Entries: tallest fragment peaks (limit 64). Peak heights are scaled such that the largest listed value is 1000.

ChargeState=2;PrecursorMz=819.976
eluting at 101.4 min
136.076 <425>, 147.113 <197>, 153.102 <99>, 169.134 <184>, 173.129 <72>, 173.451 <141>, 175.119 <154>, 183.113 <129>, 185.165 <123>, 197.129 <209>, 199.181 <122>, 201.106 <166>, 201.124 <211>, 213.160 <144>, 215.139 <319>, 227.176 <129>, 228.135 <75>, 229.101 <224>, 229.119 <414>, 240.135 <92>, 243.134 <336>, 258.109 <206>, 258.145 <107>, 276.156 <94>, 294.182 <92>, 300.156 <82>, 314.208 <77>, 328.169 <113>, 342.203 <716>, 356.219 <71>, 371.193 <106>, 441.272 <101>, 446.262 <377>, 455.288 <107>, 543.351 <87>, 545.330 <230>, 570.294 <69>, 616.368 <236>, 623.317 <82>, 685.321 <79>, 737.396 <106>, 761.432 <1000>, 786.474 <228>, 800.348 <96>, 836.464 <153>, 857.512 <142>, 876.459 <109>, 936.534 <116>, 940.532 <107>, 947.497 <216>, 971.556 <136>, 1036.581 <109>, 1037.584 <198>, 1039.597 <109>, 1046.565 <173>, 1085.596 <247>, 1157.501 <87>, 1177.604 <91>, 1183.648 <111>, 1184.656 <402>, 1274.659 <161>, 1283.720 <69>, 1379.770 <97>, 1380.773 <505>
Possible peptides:
* IDILVNNAGLAVGLEK | 0.99
Elemental formula: C73H127N19O23
Monoisotopic mass: 1637.9352 Da
Explained intensity: 36%
Backbone bonds with an ion: 12 of 15
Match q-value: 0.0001
From protein: Oxidoreductase, short chain dehydrogenase/reductase family protein (sdh2, D5RB91)
Protein's organism: Fusobacterium nucleatum
Observed mass: 1637.937 Da
Order not shown by the fragments: I1-D2, G9-L10, G13-L14
Matched peaks: 147.113 (y1) | 276.156 (y2) | 446.262 (y4) | 545.330 (y5) | 616.368 (y6) | 786.474 (y8) | 857.512 (y9) | 971.556 (y10) | 1085.596 (y11) | 1184.656 (y12) | 229.119 (b2) | 342.203 (b3) | 455.288 (b4) | 258.145 (y2-H2O) | 201.124 (a2) | 314.208 (a3) | 228.135 (internal AVG) | 300.156 (internal GLE) | 441.272 (internal DILV)
Likely interfering peptide: GAKPVFTVVSSFIQR/2 at m/z 818.47, with 175.119 (y1) | 737.396 (y6) | 836.464 (y7) | 1036.581 (y9) | 1183.648 (y10) | 1379.770 (y12)

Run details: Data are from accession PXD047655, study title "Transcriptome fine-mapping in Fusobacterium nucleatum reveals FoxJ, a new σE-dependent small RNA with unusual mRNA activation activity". The sample analysed here came from Fusobacterium nucleatum subsp. nucleatum ATCC 23726. Conditions of this sample: strain: ATCC 23726; material: cells; genome: NZ_CP028109.1. Proteolysis: trypsin. Measured on Orbitrap Fusion (HCD).